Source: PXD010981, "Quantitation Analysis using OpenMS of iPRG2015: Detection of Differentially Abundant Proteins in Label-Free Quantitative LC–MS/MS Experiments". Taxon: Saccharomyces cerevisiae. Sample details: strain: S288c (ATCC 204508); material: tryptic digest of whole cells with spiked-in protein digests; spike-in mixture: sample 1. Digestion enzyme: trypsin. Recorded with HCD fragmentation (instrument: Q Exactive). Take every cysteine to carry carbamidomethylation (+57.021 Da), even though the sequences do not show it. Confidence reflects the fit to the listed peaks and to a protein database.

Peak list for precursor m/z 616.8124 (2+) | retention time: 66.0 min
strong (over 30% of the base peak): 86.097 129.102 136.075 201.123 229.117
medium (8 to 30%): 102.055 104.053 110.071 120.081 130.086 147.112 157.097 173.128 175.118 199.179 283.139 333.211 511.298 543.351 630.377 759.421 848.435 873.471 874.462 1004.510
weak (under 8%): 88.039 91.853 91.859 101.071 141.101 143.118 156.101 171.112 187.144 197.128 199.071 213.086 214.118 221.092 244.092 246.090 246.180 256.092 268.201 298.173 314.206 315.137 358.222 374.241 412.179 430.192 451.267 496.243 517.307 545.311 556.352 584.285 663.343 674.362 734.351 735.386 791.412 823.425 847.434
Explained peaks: 147.112 [y1 +K]; 246.180 [y2 +V]; 333.211 [y3 +S]; 543.351 [y5 +PI]; 630.377 [y6 +S]; 759.421 [y7 +E]; 873.471 [y8 +N]; 1004.510 [y9 +M]; 229.117 [b2 +DI]; 129.102 [y1-H2O]; 130.086 [y1-NH3]; 88.039 [a1]; 201.123 [a2]; 244.092 [internal-NE]; 246.090 [internal-MN]; 298.173 [internal-SPI]; 86.097 [L/I immonium]; 102.055 [E immonium]; 104.053 [M immonium]
Rank 1: DIMNESPISVK, confident
Modifications: none | Precursor error: -1.3 ppm | Explained intensity: 60% | From protein: Anion/proton exchange transporter GEF1 (GEF1, P37020) | Observed mass: 1231.610 Da | Order not shown by the fragments: D1-I2, P7-I8